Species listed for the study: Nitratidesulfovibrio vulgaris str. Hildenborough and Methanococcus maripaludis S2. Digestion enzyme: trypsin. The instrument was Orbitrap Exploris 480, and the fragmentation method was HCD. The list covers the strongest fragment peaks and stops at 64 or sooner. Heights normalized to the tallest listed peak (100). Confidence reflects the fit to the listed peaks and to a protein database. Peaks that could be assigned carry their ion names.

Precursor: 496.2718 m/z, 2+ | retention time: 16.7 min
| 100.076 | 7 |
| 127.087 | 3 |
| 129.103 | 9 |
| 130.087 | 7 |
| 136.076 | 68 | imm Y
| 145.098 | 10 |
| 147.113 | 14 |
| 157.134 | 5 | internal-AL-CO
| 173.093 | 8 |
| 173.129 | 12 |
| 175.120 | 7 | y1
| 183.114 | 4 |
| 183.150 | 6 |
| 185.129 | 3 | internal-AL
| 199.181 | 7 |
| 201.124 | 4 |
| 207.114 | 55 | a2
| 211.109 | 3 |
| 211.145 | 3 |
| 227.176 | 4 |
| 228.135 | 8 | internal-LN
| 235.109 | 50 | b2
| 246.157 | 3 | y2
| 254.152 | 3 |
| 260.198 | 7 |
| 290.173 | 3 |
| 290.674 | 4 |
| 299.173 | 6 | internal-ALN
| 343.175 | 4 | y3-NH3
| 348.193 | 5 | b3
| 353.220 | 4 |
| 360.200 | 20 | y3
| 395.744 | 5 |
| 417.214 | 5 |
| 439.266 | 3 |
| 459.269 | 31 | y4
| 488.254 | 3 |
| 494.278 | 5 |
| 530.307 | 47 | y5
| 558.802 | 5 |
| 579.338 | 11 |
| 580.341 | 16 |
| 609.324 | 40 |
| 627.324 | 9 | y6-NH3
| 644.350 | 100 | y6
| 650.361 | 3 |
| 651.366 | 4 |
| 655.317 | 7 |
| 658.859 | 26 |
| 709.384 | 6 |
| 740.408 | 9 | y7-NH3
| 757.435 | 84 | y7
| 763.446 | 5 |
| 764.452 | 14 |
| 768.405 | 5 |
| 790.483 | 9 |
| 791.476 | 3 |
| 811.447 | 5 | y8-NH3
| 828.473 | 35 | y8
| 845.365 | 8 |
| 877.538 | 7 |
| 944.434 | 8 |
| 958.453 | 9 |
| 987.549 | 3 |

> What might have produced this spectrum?
YALNAVNAR
Estimated confidence: high, 99%

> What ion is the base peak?
m/z 644.350 is y6: the last 6 residues (NAVNAR), charge 1+.

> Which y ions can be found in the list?
y1, y2, y3, y4, y5, y6, y7 and y8.

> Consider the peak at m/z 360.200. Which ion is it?
At m/z 360.200: y3, corresponding to the last 3 residues (NAR), charge 1+.

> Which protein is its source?
Malate synthase G (glcB, Q72E78, Nitratidesulfovibrio vulgaris), residues 126 to 134.